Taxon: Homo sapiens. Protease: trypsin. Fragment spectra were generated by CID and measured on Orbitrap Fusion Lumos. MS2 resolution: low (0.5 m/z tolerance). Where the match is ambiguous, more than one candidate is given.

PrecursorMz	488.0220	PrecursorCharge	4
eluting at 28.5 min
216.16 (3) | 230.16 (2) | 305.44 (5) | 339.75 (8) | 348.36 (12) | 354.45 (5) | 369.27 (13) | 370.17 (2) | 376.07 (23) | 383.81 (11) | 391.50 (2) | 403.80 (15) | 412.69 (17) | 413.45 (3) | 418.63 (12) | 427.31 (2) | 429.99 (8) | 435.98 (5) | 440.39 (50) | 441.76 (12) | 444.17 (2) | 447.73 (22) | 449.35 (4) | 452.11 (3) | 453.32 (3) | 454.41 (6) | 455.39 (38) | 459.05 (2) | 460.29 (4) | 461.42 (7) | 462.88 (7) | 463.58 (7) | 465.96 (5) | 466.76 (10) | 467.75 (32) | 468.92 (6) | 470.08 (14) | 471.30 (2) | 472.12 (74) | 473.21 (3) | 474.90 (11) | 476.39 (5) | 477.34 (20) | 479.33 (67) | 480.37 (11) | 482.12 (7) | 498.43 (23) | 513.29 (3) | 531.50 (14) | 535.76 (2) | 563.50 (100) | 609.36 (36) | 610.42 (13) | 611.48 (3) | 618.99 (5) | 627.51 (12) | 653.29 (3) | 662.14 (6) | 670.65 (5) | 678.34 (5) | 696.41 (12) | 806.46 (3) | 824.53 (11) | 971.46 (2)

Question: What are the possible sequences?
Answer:
1) [TMT6plex]-SYESQM[Oxidation]VIRPHK[TMT6plex] 0.99

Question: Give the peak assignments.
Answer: y2 513.29; y3 610.42; y4 2+ 383.81; y5 2+ 440.39; y7 2+ 563.50; y7 3+ 376.07; y8 2+ 627.51; y8 3+ 418.63; y9 3+ 447.73; b3 609.36; b4 696.41; b5 824.53; b6 971.46; b7 2+ 535.76; b4-H2O 678.34; b5-H2O 806.46; b6-H2O 2+ 477.34; y3 isotope 611.48

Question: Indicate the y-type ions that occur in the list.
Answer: y2, y3, y4, y5, y7, y8 and y9.

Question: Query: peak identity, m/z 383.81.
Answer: The peak at m/z 383.81 is the ion y4 2+, which here means the last 4 residues (RPHK), charge 2+.

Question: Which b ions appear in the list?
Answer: b3, b4, b5, b6 and b7.